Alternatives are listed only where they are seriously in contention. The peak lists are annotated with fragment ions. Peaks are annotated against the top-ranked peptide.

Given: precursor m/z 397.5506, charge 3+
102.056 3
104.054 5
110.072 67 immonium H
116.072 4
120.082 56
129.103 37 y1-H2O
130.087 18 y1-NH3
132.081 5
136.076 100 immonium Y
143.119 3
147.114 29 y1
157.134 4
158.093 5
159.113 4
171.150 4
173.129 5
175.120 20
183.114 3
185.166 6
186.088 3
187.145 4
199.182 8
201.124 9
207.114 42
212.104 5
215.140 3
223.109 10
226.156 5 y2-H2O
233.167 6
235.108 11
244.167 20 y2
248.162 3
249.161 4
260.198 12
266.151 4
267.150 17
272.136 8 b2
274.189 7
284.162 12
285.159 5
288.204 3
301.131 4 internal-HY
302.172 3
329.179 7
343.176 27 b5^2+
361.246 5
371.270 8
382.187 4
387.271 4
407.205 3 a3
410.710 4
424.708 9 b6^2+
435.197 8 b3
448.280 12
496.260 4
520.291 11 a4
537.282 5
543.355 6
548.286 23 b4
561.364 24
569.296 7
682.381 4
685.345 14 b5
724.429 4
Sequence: RDYLHYVPK
Estimated probability: 0.99
Also possible: -
PTMs: none | Mass error: +4.7 ppm | Bond coverage: 7 of 8 | From protein: Small ribosomal subunit protein uS17 (orf19.4149.1, A0A1D8PN83) | Residues: 88-96 | Organism: Candida albicans | Precursor neutral mass: 1189.630 Da

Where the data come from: This sample is of Candida albicans origin. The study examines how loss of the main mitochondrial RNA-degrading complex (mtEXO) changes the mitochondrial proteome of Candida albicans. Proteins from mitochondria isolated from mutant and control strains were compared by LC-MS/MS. Experimental condition: material: isolated mitochondria; extract: FASP trypsin digest. Proteolysis was carried out with trypsin. How were the spectra acquired? On LTQ Orbitrap Elite, using HCD.